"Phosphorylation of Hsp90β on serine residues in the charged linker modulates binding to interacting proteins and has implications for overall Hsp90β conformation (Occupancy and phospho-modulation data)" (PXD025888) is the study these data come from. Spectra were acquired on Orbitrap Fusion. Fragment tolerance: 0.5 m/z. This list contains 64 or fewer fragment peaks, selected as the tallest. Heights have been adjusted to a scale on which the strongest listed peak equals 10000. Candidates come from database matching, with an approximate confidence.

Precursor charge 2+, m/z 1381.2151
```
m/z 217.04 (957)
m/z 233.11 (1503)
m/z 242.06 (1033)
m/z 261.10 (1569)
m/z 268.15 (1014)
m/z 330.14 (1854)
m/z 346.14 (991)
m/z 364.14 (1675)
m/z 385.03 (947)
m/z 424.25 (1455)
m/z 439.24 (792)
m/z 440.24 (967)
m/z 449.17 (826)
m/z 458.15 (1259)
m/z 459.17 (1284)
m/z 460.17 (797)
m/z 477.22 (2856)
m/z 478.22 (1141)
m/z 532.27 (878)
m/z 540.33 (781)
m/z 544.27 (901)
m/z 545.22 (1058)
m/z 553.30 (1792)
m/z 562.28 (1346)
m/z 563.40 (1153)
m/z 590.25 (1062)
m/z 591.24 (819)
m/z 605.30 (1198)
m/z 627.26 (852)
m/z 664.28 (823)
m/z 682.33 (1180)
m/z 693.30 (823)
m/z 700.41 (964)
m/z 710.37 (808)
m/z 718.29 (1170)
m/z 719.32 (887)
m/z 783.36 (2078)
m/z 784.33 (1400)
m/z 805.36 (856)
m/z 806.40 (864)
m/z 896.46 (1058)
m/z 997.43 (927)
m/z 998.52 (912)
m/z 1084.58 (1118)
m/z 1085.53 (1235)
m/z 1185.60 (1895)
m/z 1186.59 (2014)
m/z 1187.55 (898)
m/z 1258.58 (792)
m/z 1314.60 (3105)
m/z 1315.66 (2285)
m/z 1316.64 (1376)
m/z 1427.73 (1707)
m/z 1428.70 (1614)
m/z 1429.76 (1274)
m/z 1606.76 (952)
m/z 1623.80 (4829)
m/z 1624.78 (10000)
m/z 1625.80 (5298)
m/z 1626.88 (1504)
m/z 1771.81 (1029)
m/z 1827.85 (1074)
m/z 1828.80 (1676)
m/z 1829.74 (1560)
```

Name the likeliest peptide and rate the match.
IFTDLQSEGFPVIETSTLTEEGVIK[+8.0142] [high]

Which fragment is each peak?
| m/z | ion |
|---|---|
| 233.11 | a2 |
| 261.10 | b2 |
| 268.15 | y2 |
| 424.25 | y4 |
| 449.17 | a4 |
| 459.17 | b4-H2O |
| 477.22 | b4 |
| 478.22 | b4 M+1 |
| 553.30 | y5 |
| 562.28 | a5 |
| 590.25 | b5 |
| 664.28 | y6-H2O |
| 682.33 | y6 |
| 700.41 | b6-H2O |
| 718.29 | b6 |
| 783.36 | y7 |
| 805.36 | b7 |
| 896.46 | y8 |
| 997.43 | y9 |
| 1084.58 | y10 |
| 1185.60 | y11 |
| 1314.60 | y12 |
| 1315.66 | y12 M+1 |
| 1427.73 | y13 |
| 1428.70 | y13 M+1 |
| 1623.80 | y15 |
| 1827.85 | y17 |

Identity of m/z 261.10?
m/z: 261.10 | Ion: b2 | Description: the first 2 residues (IF), charge 1+

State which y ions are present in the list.
y2, y4, y5, y6, y7, y8, y9, y10, y11, y12, y13, y15 and y17.

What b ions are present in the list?
b2, b4, b5, b6 and b7.

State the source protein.
GTP-binding protein 4 (GTPBP4, Q9BZE4), residues 306 to 330.